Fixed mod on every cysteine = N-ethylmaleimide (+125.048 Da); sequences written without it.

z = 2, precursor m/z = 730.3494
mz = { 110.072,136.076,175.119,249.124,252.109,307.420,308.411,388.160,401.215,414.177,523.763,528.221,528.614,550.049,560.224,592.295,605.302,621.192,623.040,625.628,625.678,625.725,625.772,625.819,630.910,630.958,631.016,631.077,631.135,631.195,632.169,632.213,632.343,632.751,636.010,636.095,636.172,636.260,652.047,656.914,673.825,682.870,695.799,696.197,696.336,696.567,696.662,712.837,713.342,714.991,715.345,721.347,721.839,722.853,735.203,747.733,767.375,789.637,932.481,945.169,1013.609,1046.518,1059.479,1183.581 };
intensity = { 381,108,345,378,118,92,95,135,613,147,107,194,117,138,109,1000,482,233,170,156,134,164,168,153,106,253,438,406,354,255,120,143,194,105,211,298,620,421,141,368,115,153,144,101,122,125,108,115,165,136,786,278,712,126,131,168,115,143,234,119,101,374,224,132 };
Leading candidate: [Delta:H(2)C(2)]-SYHNSSQTKPER [0.65]; else none of these [0.35]
Measured neutral mass: 1458.684 Da
Peak annotations:
m/z 110.072: H immonium
m/z 136.076: Y immonium
m/z 175.119: y1
m/z 249.124: a2
m/z 401.215: y3
m/z 414.177: b3
m/z 523.763: y9^2
m/z 528.221: b4
m/z 592.295: y10^2
m/z 673.825: y11^2
m/z 721.347: prec-H2O^2
m/z 721.839: prec-NH3^2
m/z 932.481: y8
m/z 1046.518: y9
m/z 1059.479: b9
m/z 1183.581: y10

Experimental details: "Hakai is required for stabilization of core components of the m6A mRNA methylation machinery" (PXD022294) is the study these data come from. Sample from Drosophila melanogaster. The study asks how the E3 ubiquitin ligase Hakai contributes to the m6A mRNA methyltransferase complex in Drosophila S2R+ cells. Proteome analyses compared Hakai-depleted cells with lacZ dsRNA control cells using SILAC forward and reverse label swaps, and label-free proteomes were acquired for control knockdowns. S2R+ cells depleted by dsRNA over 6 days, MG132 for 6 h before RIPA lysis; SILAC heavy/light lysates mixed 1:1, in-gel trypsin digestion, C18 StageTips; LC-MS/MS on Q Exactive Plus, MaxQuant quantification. The proteins underwent trypsin digestion. How were the spectra acquired? On Q Exactive Plus, using HCD.